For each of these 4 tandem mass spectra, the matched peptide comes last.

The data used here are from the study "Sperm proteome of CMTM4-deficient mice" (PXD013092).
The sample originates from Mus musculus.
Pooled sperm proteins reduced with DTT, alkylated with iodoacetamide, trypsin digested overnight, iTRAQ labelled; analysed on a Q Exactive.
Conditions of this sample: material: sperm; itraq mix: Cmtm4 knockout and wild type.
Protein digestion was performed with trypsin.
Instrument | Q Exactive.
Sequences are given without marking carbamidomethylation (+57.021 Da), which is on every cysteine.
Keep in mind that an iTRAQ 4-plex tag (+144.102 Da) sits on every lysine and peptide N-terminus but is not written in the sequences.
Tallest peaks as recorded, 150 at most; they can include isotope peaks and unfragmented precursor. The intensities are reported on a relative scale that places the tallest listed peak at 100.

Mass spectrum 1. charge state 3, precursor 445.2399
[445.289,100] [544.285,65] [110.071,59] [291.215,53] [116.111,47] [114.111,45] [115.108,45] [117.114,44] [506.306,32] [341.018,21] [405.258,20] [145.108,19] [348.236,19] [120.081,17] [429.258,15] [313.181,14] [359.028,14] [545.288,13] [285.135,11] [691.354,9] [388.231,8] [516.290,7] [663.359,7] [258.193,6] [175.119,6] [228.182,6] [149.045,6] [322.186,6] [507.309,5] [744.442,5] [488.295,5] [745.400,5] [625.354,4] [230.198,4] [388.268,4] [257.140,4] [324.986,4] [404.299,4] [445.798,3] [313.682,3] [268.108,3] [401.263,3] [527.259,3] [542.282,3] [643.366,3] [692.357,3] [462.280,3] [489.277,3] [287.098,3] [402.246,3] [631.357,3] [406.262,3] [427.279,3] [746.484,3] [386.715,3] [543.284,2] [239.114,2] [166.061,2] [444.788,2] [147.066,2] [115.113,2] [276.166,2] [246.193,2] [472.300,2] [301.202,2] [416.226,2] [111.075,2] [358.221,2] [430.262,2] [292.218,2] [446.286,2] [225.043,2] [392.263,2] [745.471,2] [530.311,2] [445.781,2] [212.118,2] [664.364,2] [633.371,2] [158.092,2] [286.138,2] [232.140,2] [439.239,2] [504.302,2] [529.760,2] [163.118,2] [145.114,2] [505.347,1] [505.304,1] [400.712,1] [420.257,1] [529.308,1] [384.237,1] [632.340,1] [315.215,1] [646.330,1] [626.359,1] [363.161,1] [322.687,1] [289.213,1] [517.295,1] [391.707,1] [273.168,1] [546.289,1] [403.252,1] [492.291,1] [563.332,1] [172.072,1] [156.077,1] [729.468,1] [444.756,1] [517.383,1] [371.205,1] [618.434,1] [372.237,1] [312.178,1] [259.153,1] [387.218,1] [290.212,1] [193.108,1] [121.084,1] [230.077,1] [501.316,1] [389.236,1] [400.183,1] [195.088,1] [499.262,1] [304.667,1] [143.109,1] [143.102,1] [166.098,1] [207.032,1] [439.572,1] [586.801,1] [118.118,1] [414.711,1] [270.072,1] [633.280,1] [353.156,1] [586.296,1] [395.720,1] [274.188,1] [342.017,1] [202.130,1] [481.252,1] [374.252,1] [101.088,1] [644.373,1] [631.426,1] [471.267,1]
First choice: LGNDFHTNK
Reliability: 0.99
Calculated monoisotopic mass: 1332.7030 Da
Cleavages seen: 8 of 8
Species: Mus musculus
Residues whose order the peaks leave open: none
Peak annotations:
| m/z | ion |
|---|---|
| 110.07 | imm(H) |
| 111.08 | imm(H) iso1 |
| 114.11 | reporter |
| 115.11 | reporter |
| 115.11 | reporter |
| 116.11 | reporter |
| 117.11 | reporter |
| 118.12 | reporter iso1 |
| 120.08 | imm(F) |
| 121.08 | imm(F) iso1 |
| 145.11 | cleaved tag |
| 172.07 | internal-GN |
| 230.08 | internal-ND |
| 230.20 | a1 |
| 239.11 | internal-HT |
| 257.14 | internal-FH-CO |
| 258.19 | b1 |
| 274.19 | y1-NH3 |
| 285.14 | internal-FH |
| 286.14 | internal-FH iso1 |
| 287.10 | internal-GND |
| 291.22 | y1 |
| 292.22 | y1 iso1 |
| 313.18 | y4-H2O 2+ |
| 313.68 | y4-H2O 2+ iso1 |
| 315.22 | b2 |
| 322.19 | y4 2+ |
| 322.69 | y4 2+ iso1 |
| 353.16 | internal-HTN |
| 386.72 | y5-H2O 2+ |
| 387.22 | y5-H2O 2+ iso1 |
| 388.23 | y2-NH3 |
| 389.24 | y2-NH3 iso1 |
| 395.72 | y5 2+ |
| 401.26 | a3 |
| 405.26 | y2 |
| 406.26 | y2 iso1 |
| 414.71 | b6 2+ |
| 429.26 | b3 |
| 430.26 | b3 iso1 |
| 439.24 | parent-H2O 3+ |
| 439.57 | parent-H2O 3+ iso1 |
| 488.30 | y3-H2O |
| 489.28 | y3-NH3 |
| 506.31 | y3 |
| 507.31 | y3 iso1 |
| 516.29 | a4 |
| 517.30 | a4 iso1 |
| 527.26 | b4-NH3 |
| 529.76 | y8-H2O 2+ |
| 544.29 | b4 |
| 545.29 | b4 iso1 |
| 546.29 | b4 iso2 |
| 625.35 | y4-H2O |
| 626.36 | y4-H2O iso1 |
| 643.37 | y4 |
| 644.37 | y4 iso1 |
| 663.36 | a5 |
| 664.36 | a5 iso1 |
| 691.35 | b5 |
| 692.36 | b5 iso1 |

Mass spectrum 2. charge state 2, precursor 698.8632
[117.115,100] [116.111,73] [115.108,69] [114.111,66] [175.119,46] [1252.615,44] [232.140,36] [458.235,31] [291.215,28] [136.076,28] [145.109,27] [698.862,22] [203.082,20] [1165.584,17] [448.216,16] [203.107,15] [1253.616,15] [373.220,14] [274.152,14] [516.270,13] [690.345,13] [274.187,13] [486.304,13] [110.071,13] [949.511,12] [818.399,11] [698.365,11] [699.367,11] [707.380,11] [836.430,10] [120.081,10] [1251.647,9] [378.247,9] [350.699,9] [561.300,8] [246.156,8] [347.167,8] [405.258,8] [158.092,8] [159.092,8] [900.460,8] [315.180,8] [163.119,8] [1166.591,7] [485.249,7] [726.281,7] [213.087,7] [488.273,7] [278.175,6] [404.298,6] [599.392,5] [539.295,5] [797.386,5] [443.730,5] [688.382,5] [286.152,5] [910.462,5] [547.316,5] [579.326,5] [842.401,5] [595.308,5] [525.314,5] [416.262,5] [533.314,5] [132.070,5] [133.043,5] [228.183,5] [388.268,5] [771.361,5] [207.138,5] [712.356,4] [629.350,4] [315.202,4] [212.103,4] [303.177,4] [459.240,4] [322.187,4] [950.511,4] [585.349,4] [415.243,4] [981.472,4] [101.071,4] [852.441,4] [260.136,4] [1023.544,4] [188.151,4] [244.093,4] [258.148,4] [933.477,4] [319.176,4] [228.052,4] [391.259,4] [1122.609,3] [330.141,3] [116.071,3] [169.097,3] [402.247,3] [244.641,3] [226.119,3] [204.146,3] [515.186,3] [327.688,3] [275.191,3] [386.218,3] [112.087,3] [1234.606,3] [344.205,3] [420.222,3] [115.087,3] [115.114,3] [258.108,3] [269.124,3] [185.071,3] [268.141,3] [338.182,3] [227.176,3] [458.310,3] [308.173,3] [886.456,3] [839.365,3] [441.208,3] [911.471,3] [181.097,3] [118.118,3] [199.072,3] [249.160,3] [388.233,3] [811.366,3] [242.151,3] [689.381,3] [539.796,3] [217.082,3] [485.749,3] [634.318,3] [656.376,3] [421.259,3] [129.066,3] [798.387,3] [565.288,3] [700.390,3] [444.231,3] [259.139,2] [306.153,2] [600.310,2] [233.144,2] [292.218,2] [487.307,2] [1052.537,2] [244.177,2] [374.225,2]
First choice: SSELEQYLQR
Reliability: 0.99
Calculated monoisotopic mass: 1395.7116 Da
Cleavages seen: 9 of 9
Species: Mus musculus
Residues whose order the peaks leave open: none
Peak annotations:
| m/z | ion |
|---|---|
| 101.07 | imm(Q) |
| 112.09 | imm(R-NH3) |
| 114.11 | reporter |
| 115.11 | reporter |
| 115.11 | reporter |
| 116.11 | reporter |
| 117.12 | reporter |
| 118.12 | reporter iso1 |
| 136.08 | imm(Y) |
| 145.11 | cleaved tag |
| 158.09 | y1-NH3 |
| 175.12 | y1 |
| 204.15 | a1 |
| 232.14 | b1 |
| 233.14 | b1 iso1 |
| 286.15 | y2-NH3 |
| 303.18 | y2 |
| 319.18 | b2 |
| 416.26 | y3 |
| 420.22 | a3 |
| 448.22 | b3 |
| 561.30 | b4 |
| 579.33 | y4 |
| 690.35 | b5 |
| 698.86 | parent 2+ |
| 699.37 | parent 2+ iso1 |
| 707.38 | y5 |
| 818.40 | b6 |
| 836.43 | y6 |
| 949.51 | y7 |
| 950.51 | y7 iso1 |
| 981.47 | b7 |
| 1165.58 | y9 |
| 1166.59 | y9 iso1 |

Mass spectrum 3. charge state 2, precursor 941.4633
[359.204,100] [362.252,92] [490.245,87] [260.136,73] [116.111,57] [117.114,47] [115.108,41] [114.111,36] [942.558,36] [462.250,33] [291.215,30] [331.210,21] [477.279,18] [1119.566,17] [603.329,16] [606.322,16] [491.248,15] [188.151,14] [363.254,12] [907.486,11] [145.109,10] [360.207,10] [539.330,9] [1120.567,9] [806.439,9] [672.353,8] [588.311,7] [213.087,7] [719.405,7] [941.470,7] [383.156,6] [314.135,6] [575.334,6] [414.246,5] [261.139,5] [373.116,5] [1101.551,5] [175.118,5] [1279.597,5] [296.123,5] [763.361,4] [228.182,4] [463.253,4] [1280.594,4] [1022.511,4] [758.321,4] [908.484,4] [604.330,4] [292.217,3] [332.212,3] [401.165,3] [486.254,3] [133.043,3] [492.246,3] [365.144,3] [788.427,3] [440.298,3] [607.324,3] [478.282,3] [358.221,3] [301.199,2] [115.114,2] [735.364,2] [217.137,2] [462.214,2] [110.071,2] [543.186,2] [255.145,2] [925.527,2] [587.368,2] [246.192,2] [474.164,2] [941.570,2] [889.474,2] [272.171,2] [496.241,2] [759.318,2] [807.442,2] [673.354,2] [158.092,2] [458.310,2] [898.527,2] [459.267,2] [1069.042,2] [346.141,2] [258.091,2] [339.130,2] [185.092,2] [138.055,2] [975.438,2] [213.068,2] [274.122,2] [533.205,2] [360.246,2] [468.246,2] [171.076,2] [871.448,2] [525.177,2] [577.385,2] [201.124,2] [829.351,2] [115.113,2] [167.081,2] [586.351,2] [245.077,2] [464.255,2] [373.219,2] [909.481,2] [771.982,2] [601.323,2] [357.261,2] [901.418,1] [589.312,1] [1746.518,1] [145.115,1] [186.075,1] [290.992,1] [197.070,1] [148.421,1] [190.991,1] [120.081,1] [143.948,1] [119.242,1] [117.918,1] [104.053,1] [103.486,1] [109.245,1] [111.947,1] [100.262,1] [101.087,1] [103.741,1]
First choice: DVMICPDTSLEDAK
Reliability: 0.99
Calculated monoisotopic mass: 1880.9103 Da
Cleavages seen: 13 of 13
Species: Mus musculus
Residues whose order the peaks leave open: none
Peak annotations:
| m/z | ion |
|---|---|
| 104.05 | imm(M) |
| 114.11 | reporter |
| 115.11 | reporter |
| 115.11 | reporter |
| 115.11 | reporter |
| 116.11 | reporter |
| 117.11 | reporter |
| 133.04 | imm(C(cam)) |
| 145.11 | cleaved tag |
| 185.09 | internal-PD-CO |
| 201.12 | internal-SL |
| 213.09 | internal-PD |
| 245.08 | internal-ED |
| 258.09 | internal-CP |
| 260.14 | b1 |
| 261.14 | b1 iso1 |
| 274.12 | internal-IC |
| 291.22 | y1 |
| 292.22 | y1 iso1 |
| 296.12 | internal-PDT-H2O |
| 314.14 | internal-PDT |
| 331.21 | a2 |
| 332.21 | a2 iso1 |
| 359.20 | b2 |
| 360.21 | b2 iso1 |
| 362.25 | y2 |
| 363.25 | y2 iso1 |
| 373.12 | internal-CPD |
| 401.17 | internal-PDTS |
| 459.27 | y3-H2O |
| 462.25 | a3 |
| 463.25 | a3 iso1 |
| 464.26 | a3 iso2 |
| 474.16 | internal-CPDT |
| 477.28 | y3 |
| 478.28 | y3 iso1 |
| 490.25 | b3 |
| 491.25 | b3 iso1 |
| 575.33 | a4 |
| 588.31 | y4-H2O |
| 589.31 | y4-H2O iso1 |
| 603.33 | b4 |
| 604.33 | b4 iso1 |
| 606.32 | y4 |
| 607.32 | y4 iso1 |
| 719.41 | y5 |
| 735.36 | a5 |
| 763.36 | b5 |
| 788.43 | y6-H2O |
| 806.44 | y6 |
| 807.44 | y6 iso1 |
| 889.47 | y7-H2O |
| 907.49 | y7 |
| 908.48 | y7 iso1 |
| 909.48 | y7 iso2 |
| 975.44 | b7 |
| 1022.51 | y8 |
| 1101.55 | y9-H2O |
| 1119.57 | y9 |
| 1120.57 | y9 iso1 |
| 1279.60 | y10 |
| 1280.59 | y10 iso1 |

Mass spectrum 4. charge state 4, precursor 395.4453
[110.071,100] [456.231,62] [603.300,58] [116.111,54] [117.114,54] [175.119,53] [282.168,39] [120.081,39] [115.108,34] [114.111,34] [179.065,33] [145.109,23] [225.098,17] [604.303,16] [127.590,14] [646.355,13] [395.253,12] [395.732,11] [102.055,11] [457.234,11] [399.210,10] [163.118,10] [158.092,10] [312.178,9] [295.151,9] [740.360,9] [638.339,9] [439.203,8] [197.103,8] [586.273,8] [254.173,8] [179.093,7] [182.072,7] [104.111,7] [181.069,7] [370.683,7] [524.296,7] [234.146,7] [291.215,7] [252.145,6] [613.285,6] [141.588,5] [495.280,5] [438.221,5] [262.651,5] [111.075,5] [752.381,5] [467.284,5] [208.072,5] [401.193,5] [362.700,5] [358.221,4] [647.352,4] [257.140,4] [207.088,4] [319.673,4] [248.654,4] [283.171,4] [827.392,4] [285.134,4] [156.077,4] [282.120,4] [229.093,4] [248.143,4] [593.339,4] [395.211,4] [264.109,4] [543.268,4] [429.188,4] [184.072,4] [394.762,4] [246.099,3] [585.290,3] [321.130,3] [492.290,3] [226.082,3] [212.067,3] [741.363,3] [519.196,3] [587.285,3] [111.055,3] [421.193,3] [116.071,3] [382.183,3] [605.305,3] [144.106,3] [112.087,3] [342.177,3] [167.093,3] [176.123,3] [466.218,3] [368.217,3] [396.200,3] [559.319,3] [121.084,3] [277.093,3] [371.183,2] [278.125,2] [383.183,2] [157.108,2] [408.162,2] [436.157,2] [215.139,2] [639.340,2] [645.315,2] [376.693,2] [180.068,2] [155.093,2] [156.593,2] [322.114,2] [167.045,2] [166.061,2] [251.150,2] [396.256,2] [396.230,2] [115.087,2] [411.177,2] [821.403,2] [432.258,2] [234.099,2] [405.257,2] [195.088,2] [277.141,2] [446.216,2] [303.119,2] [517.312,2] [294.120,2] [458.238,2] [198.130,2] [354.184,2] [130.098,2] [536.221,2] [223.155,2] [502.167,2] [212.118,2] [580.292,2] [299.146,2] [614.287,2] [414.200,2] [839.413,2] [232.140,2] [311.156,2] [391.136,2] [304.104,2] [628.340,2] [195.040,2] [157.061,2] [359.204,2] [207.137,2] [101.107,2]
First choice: HLENNSHFGSHR
Reliability: 0.99
Calculated monoisotopic mass: 1577.7569 Da
Cleavages seen: 11 of 11
Species: Mus musculus
Residues whose order the peaks leave open: none
Peak annotations:
| m/z | ion |
|---|---|
| 102.06 | imm(E) |
| 110.07 | imm(H) |
| 111.08 | imm(H) iso1 |
| 112.09 | imm(R-NH3) |
| 114.11 | reporter |
| 115.11 | reporter |
| 116.11 | reporter |
| 117.11 | reporter |
| 120.08 | imm(F) |
| 121.08 | imm(F) iso1 |
| 141.59 | b1 2+ |
| 145.11 | cleaved tag |
| 156.59 | y2 2+ |
| 157.11 | y1-H2O |
| 158.09 | y1-NH3 |
| 175.12 | y1 |
| 176.12 | y1 iso1 |
| 197.10 | internal-SH-CO |
| 198.13 | b2 2+ |
| 207.09 | internal-SH-H2O |
| 225.10 | internal-SH |
| 229.09 | internal-NN |
| 254.17 | a1 |
| 257.14 | internal-HF-CO |
| 262.65 | b3 2+ |
| 264.11 | internal-GSH-H2O |
| 282.12 | internal-GSH |
| 282.17 | b1 |
| 283.17 | b1 iso1 |
| 285.13 | internal-HF |
| 295.15 | y2-NH3 |
| 311.16 | b4-NH3 2+ |
| 312.18 | y2 |
| 319.67 | b4 2+ |
| 370.68 | y6 2+ |
| 371.18 | y6 2+ iso1 |
| 376.69 | b5 2+ |
| 382.18 | y3-NH3 |
| 399.21 | y3 |
| 414.20 | y7 2+ |
| 429.19 | internal-SHFG |
| 438.22 | y4-H2O |
| 439.20 | y4-NH3 |
| 456.23 | y4 |
| 457.23 | y4 iso1 |
| 458.24 | y4 iso2 |
| 524.30 | b3 |
| 585.29 | y5-H2O |
| 586.27 | y5-NH3 |
| 603.30 | y5 |
| 604.30 | y5 iso1 |
| 605.31 | y5 iso2 |
| 638.34 | b4 |
| 639.34 | b4 iso1 |
| 740.36 | y6 |
| 741.36 | y6 iso1 |
| 752.38 | b5 |
| 821.40 | b6-H2O |
| 827.39 | y7 |
| 839.41 | b6 |